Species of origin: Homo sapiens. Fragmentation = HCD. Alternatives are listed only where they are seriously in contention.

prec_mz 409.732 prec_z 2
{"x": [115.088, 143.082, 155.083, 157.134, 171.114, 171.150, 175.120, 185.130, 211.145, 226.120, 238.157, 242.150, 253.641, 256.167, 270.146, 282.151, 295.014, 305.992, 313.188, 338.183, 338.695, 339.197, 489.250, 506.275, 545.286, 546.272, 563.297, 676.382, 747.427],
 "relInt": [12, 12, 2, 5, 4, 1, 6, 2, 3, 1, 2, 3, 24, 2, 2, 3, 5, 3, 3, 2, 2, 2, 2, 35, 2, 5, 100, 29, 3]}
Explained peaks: 175.120 y1 +R; 338.183 y2 +Y; 506.275 y4 +PA; 253.641 y4(2+); 563.297 y5 +G; 282.151 y5(2+); 676.382 y6 +I; 338.695 y6(2+); 143.082 b2 +AA; 256.167 b3 +I; 313.188 b4 +G; 489.250 y4-17; 546.272 y5-17; 238.157 b3-18; 115.088 a2; 155.083 internal-GP; 157.134 internal-AI-28; 171.114 internal-IG; 185.130 internal-AI; 226.120 internal-GPA; 242.150 internal-AIG
Top candidate: AAIGPAYR
Reliability: confident
Formula: C37H59N11O10; Calculated mass: 817.4446 Da; Backbone bonds with an ion: 5 of 7; Organism: Homo sapiens; Order taken from the database: P5-A6